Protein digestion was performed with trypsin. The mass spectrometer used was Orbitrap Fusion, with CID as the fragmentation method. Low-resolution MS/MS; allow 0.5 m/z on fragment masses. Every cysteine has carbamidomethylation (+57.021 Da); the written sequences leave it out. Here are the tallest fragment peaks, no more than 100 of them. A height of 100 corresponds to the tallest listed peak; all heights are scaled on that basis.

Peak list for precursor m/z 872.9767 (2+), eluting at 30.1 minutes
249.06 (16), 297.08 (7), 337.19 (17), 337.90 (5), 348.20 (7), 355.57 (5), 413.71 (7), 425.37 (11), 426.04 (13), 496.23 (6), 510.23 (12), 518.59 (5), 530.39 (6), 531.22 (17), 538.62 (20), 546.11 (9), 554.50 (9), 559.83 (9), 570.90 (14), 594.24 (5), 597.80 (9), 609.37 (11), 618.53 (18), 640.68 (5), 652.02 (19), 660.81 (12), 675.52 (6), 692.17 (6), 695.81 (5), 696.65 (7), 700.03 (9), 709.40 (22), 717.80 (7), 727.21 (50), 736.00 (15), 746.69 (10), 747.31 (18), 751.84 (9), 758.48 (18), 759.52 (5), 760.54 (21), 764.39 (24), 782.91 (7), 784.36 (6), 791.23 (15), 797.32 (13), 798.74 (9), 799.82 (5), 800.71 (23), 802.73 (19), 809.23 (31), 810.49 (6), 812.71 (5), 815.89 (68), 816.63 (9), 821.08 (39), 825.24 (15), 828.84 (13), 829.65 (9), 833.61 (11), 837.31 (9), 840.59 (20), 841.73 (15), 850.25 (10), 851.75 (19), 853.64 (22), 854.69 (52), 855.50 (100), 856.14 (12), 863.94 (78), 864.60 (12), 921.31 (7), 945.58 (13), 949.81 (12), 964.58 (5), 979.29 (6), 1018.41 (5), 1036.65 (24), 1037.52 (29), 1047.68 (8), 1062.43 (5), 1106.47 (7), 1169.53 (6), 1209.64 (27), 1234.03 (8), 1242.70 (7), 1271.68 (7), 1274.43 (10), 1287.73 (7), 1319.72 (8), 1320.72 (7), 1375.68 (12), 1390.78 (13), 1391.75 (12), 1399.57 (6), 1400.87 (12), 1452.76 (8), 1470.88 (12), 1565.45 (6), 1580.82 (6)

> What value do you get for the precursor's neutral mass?
M = (m/z − 1.00728) × 2 = 1743.939 Da.

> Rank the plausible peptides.
KPEAPADSGKGFTLAQK
Probability correct: 0.99

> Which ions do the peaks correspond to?
863.94	parent-H2O++
809.23	y16++
1036.65	y10
764.39	y7
853.64	b9
709.40	b7
760.54	y15++
337.19	b3-H2O
1390.78	y14
426.04	b4
949.81	y9
1391.75	y14 13C
1470.88	b15
1319.72	y13
1452.76	b15-H2O
1320.72	y13 13C
1580.82	b16-H2O
1399.57	b14
594.24	b6
964.58	b10-NH3

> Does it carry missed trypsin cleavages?
The sequence shows 1: after K10.